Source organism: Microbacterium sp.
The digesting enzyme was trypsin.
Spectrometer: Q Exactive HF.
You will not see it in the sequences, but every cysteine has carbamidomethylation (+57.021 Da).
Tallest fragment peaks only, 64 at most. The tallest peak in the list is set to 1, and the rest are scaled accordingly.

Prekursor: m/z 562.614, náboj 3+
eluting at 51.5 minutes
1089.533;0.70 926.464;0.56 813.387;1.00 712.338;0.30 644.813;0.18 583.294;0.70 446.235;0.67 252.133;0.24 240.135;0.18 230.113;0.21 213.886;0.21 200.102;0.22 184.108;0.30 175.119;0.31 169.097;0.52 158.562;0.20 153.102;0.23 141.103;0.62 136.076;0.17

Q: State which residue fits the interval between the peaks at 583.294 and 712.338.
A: Gap 129.044: glutamate (E), residue mass 129.043.

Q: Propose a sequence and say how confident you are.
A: AGTPAAQYLTEHGVDR - 0.99

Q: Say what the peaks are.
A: 136.076 imm. Y; 141.103 PA-CO internal; 169.097 PA internal; 175.119 y1; 200.102 AQ internal; 230.113 b3; 240.135 PAA internal; 446.235 y4; 583.294 y5; 644.813 y11^2; 712.338 y6; 813.387 y7; 926.464 y8; 1089.533 y9

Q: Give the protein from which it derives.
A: Aconitate hydratase (NMQ05_08455, A0ACD4BBD4, Microbacterium maritypicum), residues 738 to 753 (other genes whose proteins hold it: 3).

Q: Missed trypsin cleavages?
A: None present.

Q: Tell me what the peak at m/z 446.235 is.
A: m/z 446.235 is y4: the last 4 residues (GVDR), charge 1+.